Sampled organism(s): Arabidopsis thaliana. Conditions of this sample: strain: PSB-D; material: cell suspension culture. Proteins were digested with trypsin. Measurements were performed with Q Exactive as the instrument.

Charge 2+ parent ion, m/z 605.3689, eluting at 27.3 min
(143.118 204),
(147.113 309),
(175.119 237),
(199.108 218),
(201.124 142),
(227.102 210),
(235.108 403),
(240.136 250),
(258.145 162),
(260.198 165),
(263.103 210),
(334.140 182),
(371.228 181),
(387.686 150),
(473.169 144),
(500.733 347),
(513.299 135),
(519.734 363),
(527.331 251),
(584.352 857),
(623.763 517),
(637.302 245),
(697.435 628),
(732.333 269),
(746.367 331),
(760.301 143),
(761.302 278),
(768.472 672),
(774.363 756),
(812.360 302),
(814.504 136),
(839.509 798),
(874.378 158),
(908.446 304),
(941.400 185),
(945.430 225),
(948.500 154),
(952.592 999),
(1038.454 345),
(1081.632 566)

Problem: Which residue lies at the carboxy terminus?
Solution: R = arginine.

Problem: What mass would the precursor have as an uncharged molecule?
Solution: 1208.723 Da, calculated as (m/z − 1.00728) × 2.

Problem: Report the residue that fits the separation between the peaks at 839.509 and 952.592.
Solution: Delta = 113.083; match: leucine or isoleucine (L/I) (residue mass 113.084).

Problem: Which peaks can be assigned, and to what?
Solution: y1 +R = 175.119, y5 = 527.331, y6 +G = 584.352, y7 +I = 697.435, y8 +A = 768.472, y9 +A = 839.509, y10 +L = 952.592, y11 +E = 1081.632, b2 +KE = 258.145, b3 +L = 371.228, b5 +AA = 513.299, b2-H2O = 240.136

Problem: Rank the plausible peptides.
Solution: KELAAIGPALAR (prob. 0.99)

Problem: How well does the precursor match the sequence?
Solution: The theoretical value, m/z 605.3693, yields a relative error of -0.7 ppm.